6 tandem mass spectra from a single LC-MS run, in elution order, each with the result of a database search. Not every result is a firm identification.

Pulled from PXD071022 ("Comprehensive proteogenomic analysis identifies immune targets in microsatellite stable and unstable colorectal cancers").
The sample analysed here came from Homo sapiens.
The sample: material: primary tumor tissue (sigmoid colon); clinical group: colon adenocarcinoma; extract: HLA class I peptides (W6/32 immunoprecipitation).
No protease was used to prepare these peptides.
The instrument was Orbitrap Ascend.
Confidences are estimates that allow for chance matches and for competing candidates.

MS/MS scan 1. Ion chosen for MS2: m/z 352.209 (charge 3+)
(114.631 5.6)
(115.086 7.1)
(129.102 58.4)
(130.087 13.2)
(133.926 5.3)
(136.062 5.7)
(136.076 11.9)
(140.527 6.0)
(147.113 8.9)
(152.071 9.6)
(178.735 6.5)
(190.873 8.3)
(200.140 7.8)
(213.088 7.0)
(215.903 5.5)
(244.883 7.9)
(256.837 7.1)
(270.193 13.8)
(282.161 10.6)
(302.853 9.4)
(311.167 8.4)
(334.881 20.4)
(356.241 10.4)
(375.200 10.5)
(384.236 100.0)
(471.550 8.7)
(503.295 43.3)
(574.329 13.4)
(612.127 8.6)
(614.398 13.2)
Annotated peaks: 129.102 is y1-H2O; 130.087 is y1-NH3; 147.113 is y1; 270.193 is b2; 356.241 is a3; 384.236 is b3; 503.295 is y4; 574.329 is y5
Top hit: RLNPAAREK, probability 0.95
Modifications: none
Formula: C44H79N17O13
Explained intensity: 58%
Taxon: Homo sapiens
Observed mass: 1053.605 Da

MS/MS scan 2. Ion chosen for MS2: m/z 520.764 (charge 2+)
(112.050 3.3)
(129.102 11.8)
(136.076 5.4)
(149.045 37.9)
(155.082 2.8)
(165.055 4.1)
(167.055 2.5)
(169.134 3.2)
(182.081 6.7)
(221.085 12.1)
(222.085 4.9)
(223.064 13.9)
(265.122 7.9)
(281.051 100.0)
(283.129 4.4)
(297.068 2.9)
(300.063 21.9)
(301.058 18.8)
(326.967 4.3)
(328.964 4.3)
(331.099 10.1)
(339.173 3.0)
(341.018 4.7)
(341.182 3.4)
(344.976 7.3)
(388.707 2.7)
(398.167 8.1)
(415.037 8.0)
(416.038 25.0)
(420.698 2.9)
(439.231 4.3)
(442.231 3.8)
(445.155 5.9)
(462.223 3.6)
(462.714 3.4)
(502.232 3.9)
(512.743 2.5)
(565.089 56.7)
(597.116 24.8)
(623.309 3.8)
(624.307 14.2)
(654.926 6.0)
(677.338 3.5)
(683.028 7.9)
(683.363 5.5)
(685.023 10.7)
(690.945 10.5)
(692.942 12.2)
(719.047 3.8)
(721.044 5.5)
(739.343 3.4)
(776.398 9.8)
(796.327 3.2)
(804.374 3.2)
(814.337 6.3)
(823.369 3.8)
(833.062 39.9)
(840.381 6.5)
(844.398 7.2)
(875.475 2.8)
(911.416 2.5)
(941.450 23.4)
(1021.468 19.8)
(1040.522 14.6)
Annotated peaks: nothing assigned
Top hit: unknown
Observed mass: 1039.513 Da

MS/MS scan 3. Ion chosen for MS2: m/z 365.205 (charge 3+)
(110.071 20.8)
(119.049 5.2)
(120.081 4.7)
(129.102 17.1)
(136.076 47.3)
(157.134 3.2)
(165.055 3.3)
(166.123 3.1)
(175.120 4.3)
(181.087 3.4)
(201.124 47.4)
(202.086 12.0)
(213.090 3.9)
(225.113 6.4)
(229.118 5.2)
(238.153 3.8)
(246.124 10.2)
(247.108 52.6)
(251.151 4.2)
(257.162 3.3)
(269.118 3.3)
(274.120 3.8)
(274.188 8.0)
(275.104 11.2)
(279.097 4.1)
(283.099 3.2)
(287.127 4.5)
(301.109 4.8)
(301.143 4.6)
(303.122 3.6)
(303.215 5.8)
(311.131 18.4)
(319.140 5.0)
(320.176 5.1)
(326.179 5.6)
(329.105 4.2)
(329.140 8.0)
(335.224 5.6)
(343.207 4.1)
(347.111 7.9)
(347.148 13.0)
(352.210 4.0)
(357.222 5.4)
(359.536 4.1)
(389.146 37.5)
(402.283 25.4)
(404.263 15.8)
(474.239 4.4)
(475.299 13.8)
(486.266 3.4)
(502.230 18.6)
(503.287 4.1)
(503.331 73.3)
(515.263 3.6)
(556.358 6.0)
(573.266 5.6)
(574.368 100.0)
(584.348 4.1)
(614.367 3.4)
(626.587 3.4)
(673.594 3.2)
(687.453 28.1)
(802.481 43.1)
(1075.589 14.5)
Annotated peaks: 136.076 is imm. Y; 201.124 is int(DL-CO); 229.118 is int(DL); 257.162 is y2-NH3; 274.120 is b2-H2O; 274.188 is y2; 275.104 is b2-NH3; 279.097 is int(YD); 335.224 is y6-H2O²⁺; 389.146 is b3-H2O; 402.283 is y3; 502.230 is b4-H2O; 503.331 is y4; 556.358 is y5-H2O; 573.266 is b5-H2O; 574.368 is y5; 687.453 is y6; 802.481 is y7
Top hit: QYDLATKRV, probability 0.99
Modifications: none
Formula: C48H80N14O15
Explained intensity: 58%
Taxon: Homo sapiens
Observed mass: 1092.593 Da

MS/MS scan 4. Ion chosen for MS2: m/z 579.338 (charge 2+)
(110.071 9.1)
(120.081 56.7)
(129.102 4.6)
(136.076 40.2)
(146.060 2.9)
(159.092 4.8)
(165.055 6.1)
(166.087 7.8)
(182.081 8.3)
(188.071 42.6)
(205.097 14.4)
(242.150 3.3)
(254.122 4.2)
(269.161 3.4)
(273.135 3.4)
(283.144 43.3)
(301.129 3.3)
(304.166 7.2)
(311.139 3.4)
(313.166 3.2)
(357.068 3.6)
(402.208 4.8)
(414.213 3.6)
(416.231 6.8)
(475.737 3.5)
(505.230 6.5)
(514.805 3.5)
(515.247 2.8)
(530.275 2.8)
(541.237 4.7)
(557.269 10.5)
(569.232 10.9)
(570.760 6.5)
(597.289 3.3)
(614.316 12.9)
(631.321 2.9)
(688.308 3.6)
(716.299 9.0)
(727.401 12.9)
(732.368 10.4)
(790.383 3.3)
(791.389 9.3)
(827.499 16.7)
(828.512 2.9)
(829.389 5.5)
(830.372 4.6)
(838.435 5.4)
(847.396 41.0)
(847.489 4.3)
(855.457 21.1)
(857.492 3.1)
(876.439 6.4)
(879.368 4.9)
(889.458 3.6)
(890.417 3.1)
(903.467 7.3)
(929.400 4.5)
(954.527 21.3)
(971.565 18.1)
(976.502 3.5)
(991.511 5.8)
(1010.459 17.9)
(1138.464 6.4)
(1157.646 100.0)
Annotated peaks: nothing assigned
Top hit: no reliable match
Observed mass: 1156.661 Da
Several fragments fit a peptide of similar m/z: FYDTTNHFL [z=2] - 311.139 is b2; 416.231 is y3; 530.275 is y4; 631.321 is y5; 732.368 is y6; 847.396 is y7; 879.368 is b7; 1010.459 is y8

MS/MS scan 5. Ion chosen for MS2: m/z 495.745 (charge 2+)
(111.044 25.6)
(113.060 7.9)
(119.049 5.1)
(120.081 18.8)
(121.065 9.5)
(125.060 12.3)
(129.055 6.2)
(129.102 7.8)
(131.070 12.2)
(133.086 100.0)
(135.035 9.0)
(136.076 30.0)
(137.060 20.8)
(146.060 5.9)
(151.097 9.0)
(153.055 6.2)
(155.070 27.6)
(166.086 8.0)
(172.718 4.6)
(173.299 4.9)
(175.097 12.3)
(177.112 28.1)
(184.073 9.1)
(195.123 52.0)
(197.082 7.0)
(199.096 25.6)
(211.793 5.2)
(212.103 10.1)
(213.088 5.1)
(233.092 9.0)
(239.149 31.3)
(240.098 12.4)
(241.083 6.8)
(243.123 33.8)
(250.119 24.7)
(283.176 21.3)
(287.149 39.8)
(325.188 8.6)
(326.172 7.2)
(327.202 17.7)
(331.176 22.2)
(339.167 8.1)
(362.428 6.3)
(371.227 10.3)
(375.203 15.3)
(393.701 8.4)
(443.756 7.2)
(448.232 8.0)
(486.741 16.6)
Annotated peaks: nothing assigned
Top hit: no reliable match
Observed mass: 989.475 Da

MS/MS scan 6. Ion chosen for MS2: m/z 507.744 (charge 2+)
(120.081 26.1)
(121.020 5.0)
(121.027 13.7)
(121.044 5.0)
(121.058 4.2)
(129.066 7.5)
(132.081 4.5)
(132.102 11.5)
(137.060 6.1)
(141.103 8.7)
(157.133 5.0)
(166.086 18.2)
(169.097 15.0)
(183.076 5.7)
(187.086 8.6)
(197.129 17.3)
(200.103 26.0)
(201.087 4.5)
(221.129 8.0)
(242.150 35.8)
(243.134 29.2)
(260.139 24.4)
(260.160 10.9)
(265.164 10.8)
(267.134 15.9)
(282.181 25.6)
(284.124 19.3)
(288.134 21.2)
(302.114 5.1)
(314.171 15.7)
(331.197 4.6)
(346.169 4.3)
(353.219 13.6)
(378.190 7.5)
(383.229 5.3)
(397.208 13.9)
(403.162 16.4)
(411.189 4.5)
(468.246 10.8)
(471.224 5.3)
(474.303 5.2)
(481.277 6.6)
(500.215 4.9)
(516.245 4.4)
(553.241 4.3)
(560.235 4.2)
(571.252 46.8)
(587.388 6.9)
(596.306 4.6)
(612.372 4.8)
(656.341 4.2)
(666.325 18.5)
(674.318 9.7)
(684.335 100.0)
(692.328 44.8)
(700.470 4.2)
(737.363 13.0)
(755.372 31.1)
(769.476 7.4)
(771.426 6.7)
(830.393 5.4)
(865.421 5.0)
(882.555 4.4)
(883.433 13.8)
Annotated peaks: 120.081 is imm. F; 166.086 is y1; 221.129 is a2; 267.134 is y2; 560.235 is b5-H2O
Top hit: TFDDVAVTF, probability 0.30 or none of these, probability 0.70
Observed mass: 1013.473 Da